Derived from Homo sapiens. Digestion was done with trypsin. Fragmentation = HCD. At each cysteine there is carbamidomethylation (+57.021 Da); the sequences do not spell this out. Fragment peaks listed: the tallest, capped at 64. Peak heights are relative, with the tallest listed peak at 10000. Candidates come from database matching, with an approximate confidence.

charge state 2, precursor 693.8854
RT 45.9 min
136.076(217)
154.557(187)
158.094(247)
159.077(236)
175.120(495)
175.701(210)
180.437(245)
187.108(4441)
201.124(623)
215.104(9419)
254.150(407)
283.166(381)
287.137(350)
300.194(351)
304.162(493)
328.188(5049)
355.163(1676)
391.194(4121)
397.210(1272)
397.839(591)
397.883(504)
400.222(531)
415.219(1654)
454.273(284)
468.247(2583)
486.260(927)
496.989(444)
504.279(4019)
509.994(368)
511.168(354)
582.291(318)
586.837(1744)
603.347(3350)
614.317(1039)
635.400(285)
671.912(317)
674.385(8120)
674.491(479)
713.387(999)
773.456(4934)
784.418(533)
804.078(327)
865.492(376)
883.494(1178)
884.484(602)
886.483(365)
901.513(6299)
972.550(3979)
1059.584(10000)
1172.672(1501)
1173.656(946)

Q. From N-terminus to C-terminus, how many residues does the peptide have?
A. The peptide has 13 residues.

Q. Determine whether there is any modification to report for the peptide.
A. None to report.

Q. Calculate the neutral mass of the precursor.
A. 1385.756 Da, found by subtracting 1.00728 from the m/z and multiplying the difference by 2.

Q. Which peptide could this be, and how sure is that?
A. {"DVISAQVAVISER": "99%"}

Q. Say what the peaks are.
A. [(175.120, "y1"), (304.162, "y2"), (391.194, "y3"), (504.279, "y4"), (603.347, "y5"), (674.385, "y6"), (773.456, "y7"), (901.513, "y8"), (972.550, "y9"), (1059.584, "y10"), (1172.672, "y11"), (586.837, "y11²⁺"), (215.104, "b2"), (328.188, "b3"), (415.219, "b4"), (486.260, "b5"), (614.317, "b6"), (713.387, "b7"), (784.418, "b8"), (883.494, "b9"), (158.094, "y1-NH3"), (287.137, "y2-NH3"), (884.484, "y8-NH3"), (397.210, "b4-H2O"), (468.247, "b5-H2O"), (187.108, "a2"), (300.194, "a3"), (159.077, "internal SA"), (201.124, "internal IS"), (400.222, "internal ISAQ")]